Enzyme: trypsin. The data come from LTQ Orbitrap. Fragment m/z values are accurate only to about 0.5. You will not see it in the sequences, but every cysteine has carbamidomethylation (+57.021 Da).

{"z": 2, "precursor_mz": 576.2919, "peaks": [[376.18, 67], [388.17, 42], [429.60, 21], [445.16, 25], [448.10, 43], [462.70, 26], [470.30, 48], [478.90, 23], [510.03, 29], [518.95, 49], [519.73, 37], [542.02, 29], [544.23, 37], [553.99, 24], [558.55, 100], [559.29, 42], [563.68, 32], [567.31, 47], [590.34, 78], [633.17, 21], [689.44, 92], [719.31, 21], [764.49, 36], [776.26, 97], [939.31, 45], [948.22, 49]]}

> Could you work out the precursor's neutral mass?
The expression (m/z − 1.00728) × 2 evaluates to 1150.569 Da.

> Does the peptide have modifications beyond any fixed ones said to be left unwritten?
Modifications to report: none.

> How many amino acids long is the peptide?
The peptide is 11 residues long.

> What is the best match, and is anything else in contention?
DPYSVAMALGK
Posterior probability: 99%
Could also be: none

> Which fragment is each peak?
376.18 b3, 388.17 y4, 445.16 b4-H2O, 470.30 y9 2+, 518.95 y10 2+ or y5, 567.31 precursor-H2O 2+, 590.34 y6, 633.17 b6, 689.44 y7, 776.26 y8, 939.31 y9, 948.22 b9

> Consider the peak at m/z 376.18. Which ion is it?
m/z 376.18 is identified as b3, representing the first 3 residues (DPY), charge 1+.

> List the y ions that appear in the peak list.
y4, y6, y7, y8 and y9.